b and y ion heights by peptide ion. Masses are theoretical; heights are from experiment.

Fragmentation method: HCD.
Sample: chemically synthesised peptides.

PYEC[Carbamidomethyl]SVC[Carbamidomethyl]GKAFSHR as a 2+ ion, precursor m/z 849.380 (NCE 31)
175.12 44 y1
261.12 56 b2
312.18 17 y2
390.17 67 b3
399.21 39 y3
546.28 28 y4
550.20 28 b4
617.32 56 y5
637.23 17 b5
654.80 33 y11++
719.32 67 y12++
736.30 11 b6
745.41 17 y6
800.85 44 y13++
802.43 56 y7
962.46 100 y8
1061.53 39 y9
1081.44 11 b9
1148.56 56 y10
1152.48 11 b10
1308.59 50 y11
1437.64 28 y12
1523.64 11 b13

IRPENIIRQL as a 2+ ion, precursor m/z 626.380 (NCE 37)
132.10 6 y1
260.16 8 y2
270.19 23 b2
491.79 9 y8++
496.29 7 b4
496.80 19 b8++
529.35 8 y4
560.83 3 b9++
569.84 98 y9++
610.33 20 b5
642.43 5 y5
723.41 31 b6
756.47 21 y6
836.50 14 b7
885.52 9 y7
982.57 100 y8

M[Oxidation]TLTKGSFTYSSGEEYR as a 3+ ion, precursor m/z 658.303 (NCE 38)
175.12 51 y1
249.09 30 b2
338.18 51 y2
362.17 7 b3
463.22 5 b4
467.22 18 y3
596.27 9 y4
648.34 6 b6
653.29 49 y5
735.37 5 b7
740.32 61 y6
806.37 4 y14++
827.35 100 y7
882.44 4 b8
990.42 36 y8
1091.46 11 y9
1238.53 3 y10
1382.59 6 y12

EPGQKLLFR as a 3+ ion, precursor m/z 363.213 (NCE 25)
161.60 1 y2++
175.12 17 y1
218.14 4 y3++
274.68 2 y4++
322.19 100 y2
338.73 17 y5++
402.76 1 y6++
431.27 54 y7++
435.27 91 y3
479.80 6 y8++
548.36 25 y4
676.45 10 y5

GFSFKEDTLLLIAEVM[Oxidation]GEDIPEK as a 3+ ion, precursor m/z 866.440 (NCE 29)
147.11 9 y1
205.10 1 b2
276.16 5 y2
373.21 100 y3
467.71 1 y8++
486.29 11 y4
513.25 7 b9++
517.25 3 y9++
567.29 3 b5
569.79 18 b10++
601.32 5 y5
626.33 21 b11++
682.88 7 b12++
696.34 3 b6
718.40 5 b13++
730.36 3 y6
782.92 2 b14++
787.38 21 y7
811.36 3 b7
912.41 5 b8
934.42 20 y8
1025.49 28 b9
1033.49 14 y9
1056.51 2 b19++
1138.58 35 b10
1162.53 13 y10
1233.57 22 y11
1251.66 26 b11
1346.65 6 y12
1364.75 8 b12
1435.78 3 b13
1459.73 2 y13
1564.83 3 b14

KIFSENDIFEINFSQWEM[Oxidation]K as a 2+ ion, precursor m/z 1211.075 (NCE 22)
294.15 34 y2
389.25 21 b3
423.19 16 y3
605.33 24 b5
609.27 46 y4
719.37 11 b6
737.33 13 y5
824.36 38 y6
834.40 48 b7
947.48 64 b8
971.43 26 y7
999.98 7 b16++
1064.50 10 b17++
1085.47 100 y8
1090.49 15 y17++
1094.55 33 b9
1138.02 11 b18++
1147.03 21 y18++
1198.56 52 y9
1223.59 44 b10
1327.60 25 y10
1336.68 75 b11
1450.72 10 b12
1474.67 63 y11
1587.75 27 y12
1597.79 16 b13
1702.78 10 y13
1812.88 13 b15

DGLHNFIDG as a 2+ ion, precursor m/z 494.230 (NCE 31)
173.06 27 b2
191.07 66 y2
286.14 2 b3
304.15 2 y3
342.66 7 b6++
423.20 12 b4
456.71 2 b8++
537.24 25 b5
684.31 100 b6
797.39 22 b7
912.42 2 b8

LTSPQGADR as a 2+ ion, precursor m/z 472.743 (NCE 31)
175.12 19 y1
215.14 20 b2
273.64 4 y5++
290.15 3 y2
322.16 100 y6++
361.18 4 y3
365.68 31 y7++
418.20 45 y4
546.26 26 y5
643.32 92 y6
730.35 88 y7
831.40 27 y8

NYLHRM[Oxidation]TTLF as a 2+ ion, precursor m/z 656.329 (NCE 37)
166.09 56 y1
278.11 100 b2
279.17 25 y2
342.68 16 b5++
391.20 49 b3
416.20 16 b6++
461.23 8 y7++
466.72 22 b7++
517.25 14 b8++
528.26 14 b4
684.36 23 b5
784.40 15 y6
921.46 29 y7
932.44 5 b7
1033.49 5 b8
1034.55 18 y8

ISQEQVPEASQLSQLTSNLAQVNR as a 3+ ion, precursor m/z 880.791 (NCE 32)
175.12 29 y1
201.12 16 b2
289.16 34 y2
329.18 15 b3
388.23 27 y3
458.22 8 b4
516.29 40 y4
586.28 21 b5
587.33 45 y5
685.35 55 b6
700.41 21 y6
814.45 26 y7
901.48 57 y8
978.51 20 y18++
1002.53 100 y9
1115.62 36 y10
1197.57 9 b11
1243.68 18 y11
1330.71 28 y12

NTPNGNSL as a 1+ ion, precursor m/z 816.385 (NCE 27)
216.10 1 b2
427.19 1 b4
484.22 2 b5
504.24 2 y5
598.26 2 b6
601.29 100 y6
685.29 4 b7
702.34 6 y7

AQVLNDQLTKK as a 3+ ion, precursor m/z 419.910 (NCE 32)
147.11 24 y1
200.10 95 b2
245.17 2 y4++
275.21 25 y2
299.17 17 b3
309.20 2 y5++
366.72 6 y6++
376.26 43 y3
412.26 3 b4
423.74 33 y7++
480.28 58 y8++
489.34 30 y4
526.30 1 b5
529.81 22 y9++
617.40 25 y5
641.33 2 b6
732.43 39 y6
846.47 100 y7
959.55 25 y8

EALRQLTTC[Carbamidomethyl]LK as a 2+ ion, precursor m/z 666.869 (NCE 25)
147.11 90 y1
201.09 7 b2
260.20 55 y2
406.73 5 b7++
420.23 45 y3
470.27 17 b4
521.28 36 y4
537.27 19 b9++
566.83 10 y9++
593.82 10 b10++
602.35 86 y10++
622.32 38 y5
711.41 33 b6
735.41 12 y6
812.46 26 b7
863.47 17 y7
913.51 48 b8
1073.54 67 b9
1186.62 100 b10